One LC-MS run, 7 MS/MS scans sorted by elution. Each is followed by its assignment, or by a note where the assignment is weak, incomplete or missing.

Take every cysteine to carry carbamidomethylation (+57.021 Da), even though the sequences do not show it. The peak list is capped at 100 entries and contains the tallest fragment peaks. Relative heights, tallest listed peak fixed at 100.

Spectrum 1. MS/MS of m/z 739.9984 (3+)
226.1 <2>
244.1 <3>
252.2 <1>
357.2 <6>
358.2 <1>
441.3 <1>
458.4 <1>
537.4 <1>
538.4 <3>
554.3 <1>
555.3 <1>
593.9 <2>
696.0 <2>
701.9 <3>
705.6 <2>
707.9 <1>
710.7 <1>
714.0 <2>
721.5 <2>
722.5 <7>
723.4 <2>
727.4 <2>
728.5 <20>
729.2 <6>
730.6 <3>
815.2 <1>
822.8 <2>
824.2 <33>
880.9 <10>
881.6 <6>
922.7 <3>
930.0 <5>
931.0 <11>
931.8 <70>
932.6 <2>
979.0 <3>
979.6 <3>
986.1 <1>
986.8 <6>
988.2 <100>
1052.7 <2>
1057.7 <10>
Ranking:
#1 NEITNPESEEPCHLHYDK[Label:13C(6)] [90%]
Molecular formula: C87[13C]6H138N26O35S | Error: -0.3 ppm | From protein: S-methyl-5'-thioadenosine phosphorylase (MEU1, Q07938)
Explained peaks: y8^2 (538.4), y13^2 (824.2), y14^2 (880.9), y15^2 (931.8), y16^2 (988.2), b2 (244.1), b3 (357.2), y8-H2O (1057.7), y16-H2O^2 (979.0), b2-H2O (226.1), b3 iso1 (358.2)

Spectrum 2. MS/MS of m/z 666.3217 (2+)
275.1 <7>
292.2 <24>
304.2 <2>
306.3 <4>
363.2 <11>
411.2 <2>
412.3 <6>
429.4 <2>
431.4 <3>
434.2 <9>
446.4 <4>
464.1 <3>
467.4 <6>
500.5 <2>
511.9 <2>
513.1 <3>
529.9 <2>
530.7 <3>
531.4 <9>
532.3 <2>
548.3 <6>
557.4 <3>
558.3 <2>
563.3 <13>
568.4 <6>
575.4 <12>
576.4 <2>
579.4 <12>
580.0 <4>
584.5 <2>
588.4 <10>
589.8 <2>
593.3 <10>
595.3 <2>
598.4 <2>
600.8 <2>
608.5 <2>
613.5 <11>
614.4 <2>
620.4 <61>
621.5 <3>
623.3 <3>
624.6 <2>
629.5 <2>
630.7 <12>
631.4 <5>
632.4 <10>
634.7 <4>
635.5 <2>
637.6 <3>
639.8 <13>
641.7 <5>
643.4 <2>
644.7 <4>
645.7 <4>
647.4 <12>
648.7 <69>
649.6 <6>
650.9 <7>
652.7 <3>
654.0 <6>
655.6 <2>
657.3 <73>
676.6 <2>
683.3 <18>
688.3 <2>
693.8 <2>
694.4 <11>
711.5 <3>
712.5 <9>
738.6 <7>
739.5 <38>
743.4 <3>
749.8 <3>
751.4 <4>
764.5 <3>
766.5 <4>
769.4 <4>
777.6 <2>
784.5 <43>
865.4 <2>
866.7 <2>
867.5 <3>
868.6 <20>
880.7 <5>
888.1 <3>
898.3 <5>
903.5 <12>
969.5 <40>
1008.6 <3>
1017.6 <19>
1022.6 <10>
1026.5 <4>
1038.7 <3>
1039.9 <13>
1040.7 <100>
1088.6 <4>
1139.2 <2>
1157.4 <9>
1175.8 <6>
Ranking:
#1 YQATELGEQMR[Label:13C(6)] [95%]
Molecular formula: C49[13C]6H88N16O20S | Error: +0.4 ppm | From protein: Inositol hexakisphosphate and diphosphoinositol-pentakisphosphate kinase (VIP1, Q06685)
Explained peaks: y6 (739.5), y7 (868.6), y8 (969.5), y9 (1040.7), b2 (292.2), b3 (363.2), b5 (593.3), y9-H2O (1022.6), b2-NH3 (275.1), b4-H2O (446.4), b6-H2O (688.3), precursor-H2O^2 (657.3)

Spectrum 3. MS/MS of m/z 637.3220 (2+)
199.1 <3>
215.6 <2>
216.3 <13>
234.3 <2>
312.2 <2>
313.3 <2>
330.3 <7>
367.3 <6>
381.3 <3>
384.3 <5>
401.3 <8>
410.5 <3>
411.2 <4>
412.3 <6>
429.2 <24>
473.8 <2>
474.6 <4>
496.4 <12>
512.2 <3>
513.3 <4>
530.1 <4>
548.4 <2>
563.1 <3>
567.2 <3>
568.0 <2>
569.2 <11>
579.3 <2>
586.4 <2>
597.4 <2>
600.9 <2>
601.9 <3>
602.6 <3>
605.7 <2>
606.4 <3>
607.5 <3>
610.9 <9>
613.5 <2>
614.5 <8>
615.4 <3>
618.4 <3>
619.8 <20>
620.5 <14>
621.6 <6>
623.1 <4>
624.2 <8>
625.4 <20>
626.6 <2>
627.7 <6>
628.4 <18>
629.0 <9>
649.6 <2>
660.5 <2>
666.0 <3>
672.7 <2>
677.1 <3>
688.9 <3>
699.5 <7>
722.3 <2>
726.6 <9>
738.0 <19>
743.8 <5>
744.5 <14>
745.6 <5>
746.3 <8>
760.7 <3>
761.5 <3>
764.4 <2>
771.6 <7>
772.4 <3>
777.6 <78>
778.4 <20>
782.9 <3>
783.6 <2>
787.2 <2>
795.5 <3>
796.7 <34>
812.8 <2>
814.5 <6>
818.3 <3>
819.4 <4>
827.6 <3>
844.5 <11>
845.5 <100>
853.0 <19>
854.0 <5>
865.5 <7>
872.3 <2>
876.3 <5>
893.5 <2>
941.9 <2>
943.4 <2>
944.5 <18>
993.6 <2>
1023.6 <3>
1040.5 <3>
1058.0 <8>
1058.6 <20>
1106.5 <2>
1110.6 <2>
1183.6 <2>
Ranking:
#1 TNNVTLEDFSK[Label:13C(6)] [99%]
Molecular formula: C48[13C]6H86N14O21 | Error: +0.1 ppm | From protein: 5'-3' exoribonuclease 1 (XRN1, P22147)
Explained peaks: y6 (744.5), y7 (845.5), y8 (944.5), y9 (1058.6), b2 (216.3), b3 (330.3), b4 (429.2), y5-H2O (613.5), y7-H2O (827.6), b2-NH3 (199.1), b3-H2O (312.2), b4-H2O (411.2), b4-NH3 (412.3), b5-NH3 (513.3), b6-H2O (625.4), a4 (401.3), precursor-H2O^2 (628.4), y6 iso1 (745.6)

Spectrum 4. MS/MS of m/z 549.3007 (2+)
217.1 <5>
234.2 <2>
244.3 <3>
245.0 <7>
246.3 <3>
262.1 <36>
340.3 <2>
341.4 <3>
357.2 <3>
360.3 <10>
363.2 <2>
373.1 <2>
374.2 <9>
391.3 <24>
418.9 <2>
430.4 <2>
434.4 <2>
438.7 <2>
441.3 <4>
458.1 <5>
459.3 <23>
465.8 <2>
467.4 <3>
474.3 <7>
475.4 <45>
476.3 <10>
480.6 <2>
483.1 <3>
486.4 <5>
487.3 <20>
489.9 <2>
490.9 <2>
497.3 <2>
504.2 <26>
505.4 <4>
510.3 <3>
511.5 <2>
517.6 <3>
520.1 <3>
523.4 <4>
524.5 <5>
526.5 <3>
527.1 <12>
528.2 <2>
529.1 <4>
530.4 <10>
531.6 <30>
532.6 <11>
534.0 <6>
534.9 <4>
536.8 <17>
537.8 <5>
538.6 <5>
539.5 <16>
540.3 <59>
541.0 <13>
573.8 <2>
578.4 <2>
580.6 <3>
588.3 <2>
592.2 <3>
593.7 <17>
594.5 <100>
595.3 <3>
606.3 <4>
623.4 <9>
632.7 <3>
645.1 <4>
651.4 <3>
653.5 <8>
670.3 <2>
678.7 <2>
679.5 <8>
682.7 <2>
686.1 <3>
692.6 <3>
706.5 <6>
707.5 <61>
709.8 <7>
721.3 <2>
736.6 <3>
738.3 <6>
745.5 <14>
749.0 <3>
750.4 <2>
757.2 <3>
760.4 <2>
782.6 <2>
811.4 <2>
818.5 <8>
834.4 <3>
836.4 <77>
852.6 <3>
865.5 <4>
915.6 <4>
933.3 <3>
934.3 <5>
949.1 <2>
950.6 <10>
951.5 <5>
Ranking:
#1 FNEILDNVK[Label:13C(6)] [95%]
Molecular formula: C43[13C]6H78N12O16 | Error: +0.8 ppm | From protein: Protein TED1 (TED1, P40533)
Explained peaks: y5 (594.5), y6 (707.5), y7 (836.4), y8 (950.6), b2 (262.1), b3 (391.3), b4 (504.2), b2-NH3 (245.0), b3-H2O (373.1), b3-NH3 (374.2), b4-NH3 (487.3), a3 (363.2), y7-H2O or a7 (818.5), precursor-H2O^2 (540.3), y5 iso1 (595.3), y8 iso1 (951.5)

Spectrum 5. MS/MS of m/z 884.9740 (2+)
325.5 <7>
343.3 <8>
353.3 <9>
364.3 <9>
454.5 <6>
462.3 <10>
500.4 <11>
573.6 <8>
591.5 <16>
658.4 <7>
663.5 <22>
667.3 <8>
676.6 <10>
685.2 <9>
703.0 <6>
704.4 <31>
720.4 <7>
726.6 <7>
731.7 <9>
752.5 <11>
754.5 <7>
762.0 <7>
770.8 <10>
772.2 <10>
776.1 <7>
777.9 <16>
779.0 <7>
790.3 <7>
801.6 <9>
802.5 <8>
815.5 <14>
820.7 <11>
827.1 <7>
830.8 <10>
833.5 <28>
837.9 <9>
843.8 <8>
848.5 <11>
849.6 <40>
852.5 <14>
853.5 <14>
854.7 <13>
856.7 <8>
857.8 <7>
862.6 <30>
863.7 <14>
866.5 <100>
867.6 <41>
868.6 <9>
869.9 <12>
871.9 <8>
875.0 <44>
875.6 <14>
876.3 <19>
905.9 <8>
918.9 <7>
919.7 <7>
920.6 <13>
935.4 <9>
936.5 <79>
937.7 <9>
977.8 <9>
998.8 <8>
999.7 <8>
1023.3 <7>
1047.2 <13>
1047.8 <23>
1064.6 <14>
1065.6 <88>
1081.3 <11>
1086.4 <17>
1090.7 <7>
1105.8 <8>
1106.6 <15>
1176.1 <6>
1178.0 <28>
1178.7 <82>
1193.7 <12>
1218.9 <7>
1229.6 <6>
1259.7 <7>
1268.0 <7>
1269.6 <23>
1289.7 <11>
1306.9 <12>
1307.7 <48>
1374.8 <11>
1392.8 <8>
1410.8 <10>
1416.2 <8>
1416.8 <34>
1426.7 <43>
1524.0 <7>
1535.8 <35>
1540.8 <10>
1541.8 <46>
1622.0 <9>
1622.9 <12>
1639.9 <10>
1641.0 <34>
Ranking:
#1 K[Label:13C(6)]VDLEIESGEYFLSK[Label:13C(6)] [99%]
Molecular formula: C68[13C]12H125N17O27 | Error: +0.1 ppm | From protein: KRR1 small subunit processome component (KRR1, P25586)
Explained peaks: y3 (353.3), y4 (500.4), y5 (663.5), y7 (849.6), y8 (936.5), y9 (1065.6), y10 (1178.7), y11 (1307.7), y13 (1535.8), b4 (462.3), b5 (591.5), b6 (704.4), b7 (833.5), b8 (920.6), b10 (1106.6), b11 (1269.6), b12 (1416.8), y11-H2O (1289.7), b7-H2O (815.5), a6 (676.6), precursor-H2O^2 (876.3), y8 iso1 (937.7)

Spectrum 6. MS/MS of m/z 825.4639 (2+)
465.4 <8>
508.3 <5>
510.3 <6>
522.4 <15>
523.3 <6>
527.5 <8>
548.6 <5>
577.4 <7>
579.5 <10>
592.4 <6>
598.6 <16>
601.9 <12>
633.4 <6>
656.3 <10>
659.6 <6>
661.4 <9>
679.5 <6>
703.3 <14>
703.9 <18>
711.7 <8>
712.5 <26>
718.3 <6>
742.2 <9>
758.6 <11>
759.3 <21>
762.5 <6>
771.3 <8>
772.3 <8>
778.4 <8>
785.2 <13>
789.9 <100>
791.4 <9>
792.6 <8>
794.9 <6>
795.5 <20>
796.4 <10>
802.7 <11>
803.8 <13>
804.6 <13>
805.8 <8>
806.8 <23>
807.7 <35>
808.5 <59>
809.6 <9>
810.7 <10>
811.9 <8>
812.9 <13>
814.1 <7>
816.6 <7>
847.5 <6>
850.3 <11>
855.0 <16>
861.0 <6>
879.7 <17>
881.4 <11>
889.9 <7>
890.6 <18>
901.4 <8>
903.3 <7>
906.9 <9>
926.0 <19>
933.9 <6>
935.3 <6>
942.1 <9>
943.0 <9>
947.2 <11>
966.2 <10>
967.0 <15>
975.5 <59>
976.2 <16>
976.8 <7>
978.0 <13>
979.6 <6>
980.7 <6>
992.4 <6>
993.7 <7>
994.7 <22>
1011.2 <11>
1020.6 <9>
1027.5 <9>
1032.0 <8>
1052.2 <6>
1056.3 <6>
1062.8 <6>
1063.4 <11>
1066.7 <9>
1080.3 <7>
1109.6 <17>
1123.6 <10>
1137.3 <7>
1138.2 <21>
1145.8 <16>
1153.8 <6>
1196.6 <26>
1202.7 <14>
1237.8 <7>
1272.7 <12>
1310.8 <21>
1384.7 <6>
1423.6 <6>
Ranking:
#1 IIINSDDAPIANFLK[Label:13C(6)] [99%]
Molecular formula: C69[13C]6H122N18O23 | Error: +0.1 ppm | From protein: General negative regulator of transcription subunit 1 (CDC39, P25655)
Explained peaks: y4 (527.5), y5 (598.6), y6 (711.7), y7 (808.5), y8 (879.7), y9 (994.7), y10 (1109.6), y11 (1196.6), y12 (1310.8), y13^2 (712.5), b7 (771.3), b11 (1123.6), b12 (1237.8), b13 (1384.7), b6 or y12^2 (656.3), precursor-H2O^2 (816.6), y7 iso1 (809.6)

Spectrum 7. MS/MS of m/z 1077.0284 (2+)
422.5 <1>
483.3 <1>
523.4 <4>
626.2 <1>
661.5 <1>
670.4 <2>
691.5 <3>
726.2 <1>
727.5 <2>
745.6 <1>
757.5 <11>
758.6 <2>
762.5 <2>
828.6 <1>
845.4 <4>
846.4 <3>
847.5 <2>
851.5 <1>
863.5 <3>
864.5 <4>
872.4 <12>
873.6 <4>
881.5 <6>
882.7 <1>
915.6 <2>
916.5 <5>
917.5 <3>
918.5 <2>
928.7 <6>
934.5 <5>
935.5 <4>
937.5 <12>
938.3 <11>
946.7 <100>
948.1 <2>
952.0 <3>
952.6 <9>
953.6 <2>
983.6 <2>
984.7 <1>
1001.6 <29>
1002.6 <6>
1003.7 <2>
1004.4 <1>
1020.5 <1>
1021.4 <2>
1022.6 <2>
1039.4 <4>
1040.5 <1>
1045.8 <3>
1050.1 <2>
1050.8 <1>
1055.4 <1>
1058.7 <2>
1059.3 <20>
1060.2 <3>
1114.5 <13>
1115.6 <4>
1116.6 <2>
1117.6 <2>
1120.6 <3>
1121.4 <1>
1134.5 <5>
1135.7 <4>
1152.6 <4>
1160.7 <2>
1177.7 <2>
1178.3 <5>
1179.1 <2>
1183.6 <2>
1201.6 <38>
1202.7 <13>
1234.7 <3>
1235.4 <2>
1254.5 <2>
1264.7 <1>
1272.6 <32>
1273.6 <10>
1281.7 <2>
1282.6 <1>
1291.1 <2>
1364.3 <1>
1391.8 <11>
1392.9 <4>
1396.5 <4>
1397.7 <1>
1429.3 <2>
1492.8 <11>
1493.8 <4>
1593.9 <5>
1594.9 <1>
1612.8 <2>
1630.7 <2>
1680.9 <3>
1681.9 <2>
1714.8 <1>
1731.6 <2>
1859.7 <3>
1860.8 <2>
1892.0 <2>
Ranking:
#1 FNPNSTTLASIEDSFTQFK[Label:13C(6)] [30%]
#2 anything else [70%]
Explained peaks: y9 (1120.6), y12 (1391.8), y13 (1492.8), y14 (1593.9), y15 (1680.9), y17-H2O^2 (937.5), b9-H2O (928.7), y17^2 or b9 (946.7), y12 iso1 (1392.9), y13 iso1 (1493.8), y14 iso1 (1594.9), y15 iso1 (1681.9)

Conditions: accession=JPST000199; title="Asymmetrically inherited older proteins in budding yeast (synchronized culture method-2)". Sample source (organism): Saccharomyces cerevisiae. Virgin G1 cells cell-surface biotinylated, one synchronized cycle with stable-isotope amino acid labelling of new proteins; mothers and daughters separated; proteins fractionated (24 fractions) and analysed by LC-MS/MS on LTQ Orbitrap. Sample details: run type: fraction series; material: mother cells; time: one synchronized cell cycle from virgin G1 cells; fraction: 4. Enzyme: trypsin. The instrument used was LTQ Orbitrap. Low-resolution MS/MS; allow 0.5 m/z on fragment masses.